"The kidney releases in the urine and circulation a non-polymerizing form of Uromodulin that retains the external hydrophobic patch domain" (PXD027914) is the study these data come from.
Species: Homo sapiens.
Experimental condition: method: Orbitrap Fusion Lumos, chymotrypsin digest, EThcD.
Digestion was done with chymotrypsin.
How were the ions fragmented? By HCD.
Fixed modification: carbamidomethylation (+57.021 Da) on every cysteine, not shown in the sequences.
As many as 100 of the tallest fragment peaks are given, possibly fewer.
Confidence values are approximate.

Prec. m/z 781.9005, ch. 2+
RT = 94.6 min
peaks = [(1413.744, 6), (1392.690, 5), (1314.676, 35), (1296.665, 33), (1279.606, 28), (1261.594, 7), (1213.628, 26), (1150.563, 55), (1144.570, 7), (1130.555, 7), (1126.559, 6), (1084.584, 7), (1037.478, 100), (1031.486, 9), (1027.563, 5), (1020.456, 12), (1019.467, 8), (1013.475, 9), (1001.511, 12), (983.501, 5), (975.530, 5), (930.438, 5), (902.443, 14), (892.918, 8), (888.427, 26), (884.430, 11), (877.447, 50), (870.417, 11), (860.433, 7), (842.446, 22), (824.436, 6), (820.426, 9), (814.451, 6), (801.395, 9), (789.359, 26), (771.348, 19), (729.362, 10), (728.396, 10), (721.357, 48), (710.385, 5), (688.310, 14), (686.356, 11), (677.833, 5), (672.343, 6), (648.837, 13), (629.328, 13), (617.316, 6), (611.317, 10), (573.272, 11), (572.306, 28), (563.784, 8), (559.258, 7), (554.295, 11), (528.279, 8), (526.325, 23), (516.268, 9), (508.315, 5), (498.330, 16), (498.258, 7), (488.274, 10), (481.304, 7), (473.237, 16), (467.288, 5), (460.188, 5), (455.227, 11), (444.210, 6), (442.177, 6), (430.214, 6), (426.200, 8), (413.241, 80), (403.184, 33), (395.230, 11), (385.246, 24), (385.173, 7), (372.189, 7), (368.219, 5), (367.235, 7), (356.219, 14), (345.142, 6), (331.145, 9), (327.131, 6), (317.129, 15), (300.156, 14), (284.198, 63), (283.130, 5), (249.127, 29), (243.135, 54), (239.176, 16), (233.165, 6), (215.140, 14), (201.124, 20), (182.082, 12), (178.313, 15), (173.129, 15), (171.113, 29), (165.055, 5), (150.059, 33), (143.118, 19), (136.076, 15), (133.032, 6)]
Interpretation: GLLEICGVKGGETVM
Confidence: confident
Modifications: only the fixed ones
Molecular formula: C66H115N17O22S2
Calculated mass: 1561.7844 Da
Explained intensity: 63%
Bond coverage: 12 of 14
Observed mass: 1561.786 Da
Peptide ends: one end was not made by the enzyme
Order taken from the database: G1-L2, K9-G10
Fragment ions: 1037.478 y10; 413.241 b4; 284.198 b3; 1150.563 y11; 243.135 LE internal; 877.447 y9; 721.357 y7; 1314.676 b13; 1296.665 b13-H2O; 150.059 y1; 171.113 b2; 249.127 y2; 1279.606 y12; 1213.628 b12; 385.246 a4; 526.325 b5; 842.446 b8; 201.124 TV internal; 143.118 a2; 498.330 a5; 317.129 CGV internal; 173.129 TV-CO internal; 215.140 LE-CO internal; 356.219 LLE internal; 648.837 b13-H2O^2; 1020.456 y10-NH3; 395.230 b4-H2O; 686.356 b6; 331.145 ICG internal; 820.426 y8; 1019.467 y10-H2O; 1084.584 b11; 1261.594 y12-H2O; 372.189 KGGE internal; 814.451 a8; 430.214 ICGV internal; 1413.744 b14; 824.436 b8-H2O; 345.142 GGET internal; 1027.563 b10; 508.315 b5-H2O; 460.188 EICG internal; 1392.690 y13